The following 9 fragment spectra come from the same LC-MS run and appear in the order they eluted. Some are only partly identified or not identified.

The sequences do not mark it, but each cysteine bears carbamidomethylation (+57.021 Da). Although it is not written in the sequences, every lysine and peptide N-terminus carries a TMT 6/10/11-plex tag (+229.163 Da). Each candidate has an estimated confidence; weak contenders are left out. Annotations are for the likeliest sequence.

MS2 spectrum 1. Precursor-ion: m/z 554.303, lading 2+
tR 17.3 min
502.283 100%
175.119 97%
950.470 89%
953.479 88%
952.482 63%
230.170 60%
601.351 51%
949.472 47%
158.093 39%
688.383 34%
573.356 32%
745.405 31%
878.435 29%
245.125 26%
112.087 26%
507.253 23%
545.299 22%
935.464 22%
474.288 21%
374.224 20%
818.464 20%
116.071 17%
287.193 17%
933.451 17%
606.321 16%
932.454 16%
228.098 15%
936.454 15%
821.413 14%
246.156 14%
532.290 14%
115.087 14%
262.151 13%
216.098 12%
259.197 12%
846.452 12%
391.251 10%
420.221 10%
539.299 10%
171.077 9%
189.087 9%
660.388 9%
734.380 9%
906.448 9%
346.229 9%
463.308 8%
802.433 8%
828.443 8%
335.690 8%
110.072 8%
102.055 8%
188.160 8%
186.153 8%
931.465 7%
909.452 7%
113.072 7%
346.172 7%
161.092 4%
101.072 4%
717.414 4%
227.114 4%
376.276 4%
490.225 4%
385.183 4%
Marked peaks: nothing assigned
Interpretation: none found

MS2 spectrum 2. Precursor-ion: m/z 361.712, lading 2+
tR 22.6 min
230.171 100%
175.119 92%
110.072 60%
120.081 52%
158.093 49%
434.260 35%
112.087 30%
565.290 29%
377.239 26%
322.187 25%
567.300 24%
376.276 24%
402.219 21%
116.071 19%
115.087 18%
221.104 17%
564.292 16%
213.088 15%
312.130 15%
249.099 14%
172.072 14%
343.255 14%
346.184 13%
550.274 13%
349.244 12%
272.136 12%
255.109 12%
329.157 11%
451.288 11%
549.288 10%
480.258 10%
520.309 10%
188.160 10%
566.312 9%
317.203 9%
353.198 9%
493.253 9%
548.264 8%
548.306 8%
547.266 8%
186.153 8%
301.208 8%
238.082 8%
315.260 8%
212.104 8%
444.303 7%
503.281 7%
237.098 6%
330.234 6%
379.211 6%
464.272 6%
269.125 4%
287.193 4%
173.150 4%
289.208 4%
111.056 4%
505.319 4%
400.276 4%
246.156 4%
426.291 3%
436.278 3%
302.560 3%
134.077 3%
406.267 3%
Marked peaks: nothing assigned
Interpretation: unknown

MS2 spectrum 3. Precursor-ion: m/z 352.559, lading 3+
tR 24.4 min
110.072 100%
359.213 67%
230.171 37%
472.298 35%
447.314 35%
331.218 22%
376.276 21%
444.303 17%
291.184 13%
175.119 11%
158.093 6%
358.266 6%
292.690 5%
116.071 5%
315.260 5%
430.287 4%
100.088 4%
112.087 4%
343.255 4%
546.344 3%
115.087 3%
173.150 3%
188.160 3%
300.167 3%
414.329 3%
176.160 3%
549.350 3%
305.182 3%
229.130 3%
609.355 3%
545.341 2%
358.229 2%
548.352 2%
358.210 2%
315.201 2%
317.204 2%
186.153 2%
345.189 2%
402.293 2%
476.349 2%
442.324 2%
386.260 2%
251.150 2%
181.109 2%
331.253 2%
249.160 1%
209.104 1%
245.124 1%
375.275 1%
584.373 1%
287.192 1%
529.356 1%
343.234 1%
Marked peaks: nothing assigned
Interpretation: unknown

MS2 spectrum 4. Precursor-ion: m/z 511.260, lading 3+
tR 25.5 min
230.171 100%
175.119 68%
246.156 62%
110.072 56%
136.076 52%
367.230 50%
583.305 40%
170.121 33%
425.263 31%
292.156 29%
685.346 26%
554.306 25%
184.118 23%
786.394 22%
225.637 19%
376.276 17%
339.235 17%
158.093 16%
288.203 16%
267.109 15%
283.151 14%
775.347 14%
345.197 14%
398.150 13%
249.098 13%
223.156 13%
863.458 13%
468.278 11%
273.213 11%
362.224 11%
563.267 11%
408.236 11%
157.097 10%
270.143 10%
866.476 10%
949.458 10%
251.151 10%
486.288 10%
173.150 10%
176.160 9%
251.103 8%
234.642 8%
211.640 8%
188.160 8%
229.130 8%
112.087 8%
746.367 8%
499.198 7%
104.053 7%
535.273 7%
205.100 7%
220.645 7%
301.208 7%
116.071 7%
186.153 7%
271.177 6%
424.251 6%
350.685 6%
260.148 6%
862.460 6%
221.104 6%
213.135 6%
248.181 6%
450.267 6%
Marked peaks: y1 175.119, y2 288.203, y3 425.263, y3++ 213.135, y4 554.306, y5 685.346, y6 786.394, y7 949.458, b1 367.230, b1++ 184.118, b2 468.278, b2++ 234.642, y1-NH3 158.093, y2-NH3 271.177, y3-NH3 408.236, b2-H2O 450.267, b2-H2O++ 225.637, b3-NH3++ 283.151, a1 339.235, int(HI-CO) 223.156, int(EH-H2O) 249.098, int(HI) 251.151, int(EH) 267.109, int(MEH) 398.150, int(TMEH) 499.198, immonium M 104.053, immonium H 110.072, immonium R-NH3 112.087, immonium Y 136.076, tag ion 230.171
Interpretation: HTNYTMEHIR as its M+1 isotope, 90%

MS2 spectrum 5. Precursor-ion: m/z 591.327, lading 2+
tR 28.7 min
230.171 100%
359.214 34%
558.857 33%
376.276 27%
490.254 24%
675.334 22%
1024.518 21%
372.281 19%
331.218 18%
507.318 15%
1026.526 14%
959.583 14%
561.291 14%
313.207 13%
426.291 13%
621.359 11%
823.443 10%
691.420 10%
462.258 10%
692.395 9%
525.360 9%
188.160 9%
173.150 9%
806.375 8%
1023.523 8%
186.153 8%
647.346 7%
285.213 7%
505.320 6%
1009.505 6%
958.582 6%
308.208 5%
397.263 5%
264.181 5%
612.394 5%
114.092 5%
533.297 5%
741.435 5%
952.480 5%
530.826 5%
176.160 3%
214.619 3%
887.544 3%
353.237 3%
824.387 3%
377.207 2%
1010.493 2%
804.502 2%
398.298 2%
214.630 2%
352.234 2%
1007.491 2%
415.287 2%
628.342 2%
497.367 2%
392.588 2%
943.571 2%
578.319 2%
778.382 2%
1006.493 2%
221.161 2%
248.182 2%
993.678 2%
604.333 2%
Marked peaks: nothing assigned
Interpretation: no reliable match

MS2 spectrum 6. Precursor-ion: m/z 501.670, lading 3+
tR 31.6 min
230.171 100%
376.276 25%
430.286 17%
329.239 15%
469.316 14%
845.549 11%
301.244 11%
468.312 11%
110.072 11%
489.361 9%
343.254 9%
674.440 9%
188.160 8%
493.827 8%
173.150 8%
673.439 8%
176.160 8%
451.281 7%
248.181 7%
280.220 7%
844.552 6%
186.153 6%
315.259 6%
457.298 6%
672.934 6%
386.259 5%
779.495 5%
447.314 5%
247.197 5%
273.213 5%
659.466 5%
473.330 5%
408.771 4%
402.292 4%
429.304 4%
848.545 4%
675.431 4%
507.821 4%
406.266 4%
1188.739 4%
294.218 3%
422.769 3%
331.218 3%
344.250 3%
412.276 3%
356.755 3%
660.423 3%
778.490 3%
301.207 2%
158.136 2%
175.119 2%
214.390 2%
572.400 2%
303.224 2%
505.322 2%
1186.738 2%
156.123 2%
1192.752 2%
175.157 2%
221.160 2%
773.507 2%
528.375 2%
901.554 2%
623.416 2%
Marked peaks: y1 376.276, y2 489.361, y4 659.466, b1++ 294.218, b3++ 422.769, b4 901.554, b4++ 451.281, b5++ 507.821, tag ion 230.171
Interpretation: KQEGLLK, 75% / anything else, 25%

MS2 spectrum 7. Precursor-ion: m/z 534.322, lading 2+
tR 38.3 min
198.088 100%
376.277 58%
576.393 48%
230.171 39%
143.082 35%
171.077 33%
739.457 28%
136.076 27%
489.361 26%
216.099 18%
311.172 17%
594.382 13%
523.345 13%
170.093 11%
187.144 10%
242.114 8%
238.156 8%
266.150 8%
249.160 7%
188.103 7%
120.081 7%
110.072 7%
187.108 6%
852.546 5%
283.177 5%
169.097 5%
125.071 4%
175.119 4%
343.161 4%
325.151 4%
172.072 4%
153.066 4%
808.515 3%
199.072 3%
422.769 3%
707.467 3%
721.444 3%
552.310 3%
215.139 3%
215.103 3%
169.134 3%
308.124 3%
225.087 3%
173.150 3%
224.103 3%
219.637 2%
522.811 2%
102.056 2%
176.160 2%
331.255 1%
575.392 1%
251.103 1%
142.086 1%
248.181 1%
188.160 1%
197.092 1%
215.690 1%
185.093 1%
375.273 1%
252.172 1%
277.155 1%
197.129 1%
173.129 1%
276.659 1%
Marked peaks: nothing assigned
Interpretation: no reliable match

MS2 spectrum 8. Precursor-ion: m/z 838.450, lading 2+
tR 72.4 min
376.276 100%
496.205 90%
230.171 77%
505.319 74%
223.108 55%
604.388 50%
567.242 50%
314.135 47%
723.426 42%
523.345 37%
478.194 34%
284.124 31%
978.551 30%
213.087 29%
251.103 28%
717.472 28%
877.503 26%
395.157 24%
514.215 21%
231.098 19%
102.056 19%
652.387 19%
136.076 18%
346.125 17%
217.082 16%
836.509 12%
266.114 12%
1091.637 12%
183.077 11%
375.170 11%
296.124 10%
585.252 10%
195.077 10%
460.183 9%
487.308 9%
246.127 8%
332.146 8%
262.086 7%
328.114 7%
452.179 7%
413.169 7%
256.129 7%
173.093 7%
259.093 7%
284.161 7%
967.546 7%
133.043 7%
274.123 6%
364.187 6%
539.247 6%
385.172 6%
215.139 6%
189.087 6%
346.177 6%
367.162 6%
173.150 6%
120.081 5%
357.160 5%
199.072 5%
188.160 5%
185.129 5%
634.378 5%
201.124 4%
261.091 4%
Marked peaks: nothing assigned
Interpretation: unassigned

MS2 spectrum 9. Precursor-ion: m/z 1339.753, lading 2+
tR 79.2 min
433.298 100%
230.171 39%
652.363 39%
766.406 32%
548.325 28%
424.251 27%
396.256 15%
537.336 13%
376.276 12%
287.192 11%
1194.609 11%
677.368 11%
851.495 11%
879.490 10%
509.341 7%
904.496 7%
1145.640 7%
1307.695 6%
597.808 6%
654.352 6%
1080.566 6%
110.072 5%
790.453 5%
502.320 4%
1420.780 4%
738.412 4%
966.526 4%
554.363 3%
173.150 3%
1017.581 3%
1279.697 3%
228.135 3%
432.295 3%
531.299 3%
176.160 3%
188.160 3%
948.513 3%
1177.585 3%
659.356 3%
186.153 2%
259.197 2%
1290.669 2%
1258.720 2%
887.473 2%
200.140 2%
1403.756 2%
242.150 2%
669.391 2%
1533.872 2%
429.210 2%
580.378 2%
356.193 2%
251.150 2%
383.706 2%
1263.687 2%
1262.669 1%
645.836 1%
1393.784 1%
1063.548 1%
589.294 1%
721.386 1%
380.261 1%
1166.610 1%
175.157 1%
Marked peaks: nothing assigned
Interpretation: no reliable match

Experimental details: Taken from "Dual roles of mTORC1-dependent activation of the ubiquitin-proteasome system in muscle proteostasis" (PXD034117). Species: Mus musculus. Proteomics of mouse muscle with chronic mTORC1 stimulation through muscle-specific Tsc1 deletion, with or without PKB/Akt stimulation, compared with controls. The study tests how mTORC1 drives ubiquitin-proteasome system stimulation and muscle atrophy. Recorded for this sample: material: skeletal muscle. The digestion used trypsin. Instrument | Q Exactive HF.